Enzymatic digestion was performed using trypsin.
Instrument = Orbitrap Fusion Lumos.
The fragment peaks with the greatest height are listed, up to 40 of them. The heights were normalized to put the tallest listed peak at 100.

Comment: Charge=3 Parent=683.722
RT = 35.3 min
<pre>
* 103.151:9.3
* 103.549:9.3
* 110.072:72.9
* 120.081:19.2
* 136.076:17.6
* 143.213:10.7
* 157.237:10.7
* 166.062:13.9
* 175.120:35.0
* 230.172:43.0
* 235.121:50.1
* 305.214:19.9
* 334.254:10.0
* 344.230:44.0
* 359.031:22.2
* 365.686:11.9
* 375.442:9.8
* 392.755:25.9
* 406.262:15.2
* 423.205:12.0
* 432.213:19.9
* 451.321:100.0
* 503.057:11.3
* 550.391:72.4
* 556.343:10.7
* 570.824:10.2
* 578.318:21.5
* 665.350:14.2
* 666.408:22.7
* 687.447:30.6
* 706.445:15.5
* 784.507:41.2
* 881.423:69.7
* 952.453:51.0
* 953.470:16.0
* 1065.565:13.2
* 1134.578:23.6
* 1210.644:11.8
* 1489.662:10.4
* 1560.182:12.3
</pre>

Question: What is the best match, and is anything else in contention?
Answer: [TMTpro]-TGDSTDALSLPHVK[TMTpro] 99%

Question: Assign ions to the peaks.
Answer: 451.321 [y(1)], 110.072 [immonium H], 550.391 [y(2)], 881.423 [b(6)], 952.453 [b(7)], 235.121 [internal-PH], 344.230 [y(3)(2+)], 784.507 [y(4)], 687.447 [y(3)], 392.755 [y(4)(2+)], 1134.578 [b(9)-H2O], 578.318 [b(3)], 305.214 [cleaved tag], 406.262 [b(1)], 665.350 [b(4)], 1065.565 [b(8)]

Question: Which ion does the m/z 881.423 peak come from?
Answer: Peak m/z 881.423 -> b(6): the first 6 residues (TGDSTD), charge 1+.

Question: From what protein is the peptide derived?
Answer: Potassium voltage-gated channel subfamily KQT member 5 (Kcnq5, Q9JK45), residues 918 to 931.